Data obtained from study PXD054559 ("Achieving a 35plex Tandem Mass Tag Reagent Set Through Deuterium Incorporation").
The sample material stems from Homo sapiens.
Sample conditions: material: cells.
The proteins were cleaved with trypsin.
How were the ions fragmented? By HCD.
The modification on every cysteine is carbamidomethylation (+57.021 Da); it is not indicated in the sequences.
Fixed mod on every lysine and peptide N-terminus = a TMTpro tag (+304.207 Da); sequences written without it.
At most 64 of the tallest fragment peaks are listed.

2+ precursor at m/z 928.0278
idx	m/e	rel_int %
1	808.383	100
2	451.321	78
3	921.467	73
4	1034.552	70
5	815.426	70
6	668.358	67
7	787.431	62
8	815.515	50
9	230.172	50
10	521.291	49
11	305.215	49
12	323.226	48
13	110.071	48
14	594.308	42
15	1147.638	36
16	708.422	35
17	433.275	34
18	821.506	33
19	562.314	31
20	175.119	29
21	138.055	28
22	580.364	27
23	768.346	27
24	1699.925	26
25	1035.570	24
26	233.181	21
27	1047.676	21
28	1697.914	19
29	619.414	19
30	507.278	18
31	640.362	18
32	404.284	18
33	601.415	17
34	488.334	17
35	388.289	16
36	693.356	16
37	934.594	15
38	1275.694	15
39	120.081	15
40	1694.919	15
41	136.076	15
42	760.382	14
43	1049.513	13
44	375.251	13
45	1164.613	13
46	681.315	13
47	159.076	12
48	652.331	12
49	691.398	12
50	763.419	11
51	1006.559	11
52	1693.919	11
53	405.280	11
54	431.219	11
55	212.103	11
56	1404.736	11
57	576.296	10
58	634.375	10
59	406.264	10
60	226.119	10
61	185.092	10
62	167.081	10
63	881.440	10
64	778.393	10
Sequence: QEMDLLLQEK, 99%
Modified residues: only the fixed ones
Calculated mass: 1854.0418 Da
Error: -0.4 ppm
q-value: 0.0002
From protein: Zinc finger C4H2 domain-containing protein (ZC4H2, Q9NQZ6)
Observed mass: 1854.041 Da
What each peak is: 305.215 intact tag | 405.280 a1 | 433.275 b1 | 451.321 y1 | 562.314 b2 | 580.364 y2 | 691.398 y3-17 | 693.356 b3 | 708.422 y3 | 808.383 b4 | 821.506 y4 | 921.467 b5 | 934.594 y5 | 1006.559 a6 | 1034.552 b6 | 1047.676 y6 | 1147.638 b7 | 1275.694 b8 | 1404.736 b9